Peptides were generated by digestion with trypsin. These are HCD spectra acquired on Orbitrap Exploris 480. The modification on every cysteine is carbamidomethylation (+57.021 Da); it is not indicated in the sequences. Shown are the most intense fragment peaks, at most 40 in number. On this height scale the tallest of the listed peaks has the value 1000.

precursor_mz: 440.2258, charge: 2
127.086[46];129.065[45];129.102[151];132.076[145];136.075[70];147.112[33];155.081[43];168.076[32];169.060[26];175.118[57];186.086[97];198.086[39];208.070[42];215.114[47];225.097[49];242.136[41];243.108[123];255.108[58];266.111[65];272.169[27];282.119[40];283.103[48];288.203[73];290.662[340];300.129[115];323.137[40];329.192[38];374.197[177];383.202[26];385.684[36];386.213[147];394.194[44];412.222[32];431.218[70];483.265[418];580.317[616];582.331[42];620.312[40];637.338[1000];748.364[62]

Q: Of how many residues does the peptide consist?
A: 10 residues.

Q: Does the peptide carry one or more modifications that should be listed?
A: No, none to report.

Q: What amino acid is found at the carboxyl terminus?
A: Arginine [R].

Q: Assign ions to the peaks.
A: 175.12 [y1 +R], 272.17 [y2 +P], 329.19 [y3 +G], 386.21 [y4 +G], 483.27 [y5 +P], 242.14 [y5²⁺], 580.32 [y6 +P], 290.66 [y6²⁺], 637.34 [y7 +G], 383.20 [y8²⁺ +Q], 243.11 [b3 +GGQ], 300.13 [b4 +G], 620.31 [y7-NH3], 748.36 [y8-NH3], 225.10 [b3-H2O], 282.12 [b4-H2O], 283.10 [b4-NH3], 215.11 [a3], 431.22 [precursor-H2O²⁺], 127.09 [int GP-CO], 155.08 [int GP], 186.09 [int GQ]

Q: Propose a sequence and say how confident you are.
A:
1. GGQGPPGGPR	secure, 99%

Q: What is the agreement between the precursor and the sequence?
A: With a calculated m/z of 440.2252, the error comes to +1.3 ppm.

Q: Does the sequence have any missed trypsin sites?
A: None were missed.

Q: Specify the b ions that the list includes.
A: b3 and b4.

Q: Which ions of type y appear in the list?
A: y1, y2, y3, y4, y5, y6, y7 and y8.